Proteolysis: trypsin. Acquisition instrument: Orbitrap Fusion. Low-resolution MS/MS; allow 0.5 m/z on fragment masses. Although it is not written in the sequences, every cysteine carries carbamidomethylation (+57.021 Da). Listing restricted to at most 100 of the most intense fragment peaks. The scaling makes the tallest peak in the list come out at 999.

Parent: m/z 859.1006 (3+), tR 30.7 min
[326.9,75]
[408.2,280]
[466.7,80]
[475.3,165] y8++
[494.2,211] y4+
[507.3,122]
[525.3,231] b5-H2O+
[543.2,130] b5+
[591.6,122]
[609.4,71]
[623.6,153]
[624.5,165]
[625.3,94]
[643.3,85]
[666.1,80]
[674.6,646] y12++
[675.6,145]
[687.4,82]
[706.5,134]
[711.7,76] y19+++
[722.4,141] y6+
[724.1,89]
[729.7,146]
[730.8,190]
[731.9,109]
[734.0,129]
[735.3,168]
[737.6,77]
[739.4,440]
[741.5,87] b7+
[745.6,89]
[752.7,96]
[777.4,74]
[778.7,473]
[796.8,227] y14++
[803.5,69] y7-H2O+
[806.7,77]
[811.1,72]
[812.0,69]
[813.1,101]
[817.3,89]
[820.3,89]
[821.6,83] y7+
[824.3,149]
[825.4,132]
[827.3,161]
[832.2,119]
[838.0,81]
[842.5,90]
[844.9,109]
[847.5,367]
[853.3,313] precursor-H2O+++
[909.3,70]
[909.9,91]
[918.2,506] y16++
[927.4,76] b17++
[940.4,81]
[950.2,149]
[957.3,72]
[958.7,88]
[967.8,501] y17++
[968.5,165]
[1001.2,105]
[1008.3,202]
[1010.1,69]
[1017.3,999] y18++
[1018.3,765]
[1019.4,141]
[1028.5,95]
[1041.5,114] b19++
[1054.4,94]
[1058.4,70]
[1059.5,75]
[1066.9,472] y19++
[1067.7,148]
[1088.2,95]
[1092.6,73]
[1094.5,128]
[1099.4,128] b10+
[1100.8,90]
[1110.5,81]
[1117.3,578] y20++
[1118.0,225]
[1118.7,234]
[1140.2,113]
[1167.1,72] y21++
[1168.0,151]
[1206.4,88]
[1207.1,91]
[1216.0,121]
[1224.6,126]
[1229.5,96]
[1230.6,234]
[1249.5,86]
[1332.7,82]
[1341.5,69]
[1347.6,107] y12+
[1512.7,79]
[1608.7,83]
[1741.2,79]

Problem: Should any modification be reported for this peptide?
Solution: None to report.

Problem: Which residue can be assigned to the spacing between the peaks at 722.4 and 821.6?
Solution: The step is 99.2; valine (V) has residue mass 99.1 and matches it.

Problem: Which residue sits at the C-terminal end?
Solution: K = lysine.

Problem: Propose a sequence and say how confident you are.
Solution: ENVTVVVKDDEPSVDKVVETMDK
Probability correct: 99%

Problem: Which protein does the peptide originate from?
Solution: Phasin family protein (B2M23_01605, A0AAC9QRB7), residues 63 to 85.

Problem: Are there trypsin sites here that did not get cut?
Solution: missed=2; after K8 and K16.

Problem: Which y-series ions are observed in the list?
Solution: y4, y6, y7, y8, y12, y14, y16, y17, y18, y19, y20 and y21.

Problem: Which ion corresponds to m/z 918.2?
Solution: The ion y16++ accounts for m/z 918.2: the last 16 residues (KDDEPSVDKVVETMDK), charge 2+.